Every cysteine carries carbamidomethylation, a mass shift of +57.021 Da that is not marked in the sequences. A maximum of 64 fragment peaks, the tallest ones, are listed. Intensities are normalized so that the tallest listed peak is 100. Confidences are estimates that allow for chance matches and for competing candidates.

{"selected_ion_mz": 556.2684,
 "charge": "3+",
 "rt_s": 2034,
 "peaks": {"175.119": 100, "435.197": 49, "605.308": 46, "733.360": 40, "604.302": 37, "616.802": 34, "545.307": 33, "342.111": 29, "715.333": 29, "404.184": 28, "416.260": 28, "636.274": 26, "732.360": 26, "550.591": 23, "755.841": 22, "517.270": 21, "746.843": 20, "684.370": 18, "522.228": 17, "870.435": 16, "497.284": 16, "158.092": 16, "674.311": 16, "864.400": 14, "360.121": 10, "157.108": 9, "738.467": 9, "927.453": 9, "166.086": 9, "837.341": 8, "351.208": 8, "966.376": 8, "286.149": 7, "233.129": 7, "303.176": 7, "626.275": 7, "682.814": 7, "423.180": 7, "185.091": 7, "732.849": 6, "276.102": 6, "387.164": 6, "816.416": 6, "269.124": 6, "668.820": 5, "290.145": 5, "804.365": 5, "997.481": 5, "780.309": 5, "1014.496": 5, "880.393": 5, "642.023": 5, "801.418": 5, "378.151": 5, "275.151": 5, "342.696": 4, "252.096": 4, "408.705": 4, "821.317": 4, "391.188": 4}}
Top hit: RYDSNSGGEREIQR
Assignment confidence: near certain
Mass error: +0.9 ppm
Matched intensity: 54%
Bond coverage: 11 of 13
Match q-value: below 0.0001
Neutral mass: 1665.783 Da
Residues whose order the peaks leave open: S6-G8
Assignments: y1-H2O+ 157.108; y1-NH3+ 158.092; y1+ 175.119; y2-NH3+ 286.149; y2+ 303.176; y5-NH3++ 342.696; y5++ 351.208; y3+ 416.260; b3+ 435.197; b4+ 522.228; y4+ 545.307; precursor-NH3+++ 550.591; y11++ 616.802; b11++ 626.275; b5+ 636.274; y12++ 674.311; b12++ 682.814; y5-NH3+ 684.370; b13++ 746.843; y13++ 755.841; b8+ 837.341; y7-NH3+ 870.435; y8-NH3+ 927.453; b9+ 966.376; y9-NH3+ 1014.496

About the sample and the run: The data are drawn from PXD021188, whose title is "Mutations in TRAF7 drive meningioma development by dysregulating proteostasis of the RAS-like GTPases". Source species: Homo sapiens. The sample: material: primary meningeal cells; extract: tryptic digest, total proteome. Peptides were generated by digestion with trypsin. MS used: Q Exactive HF.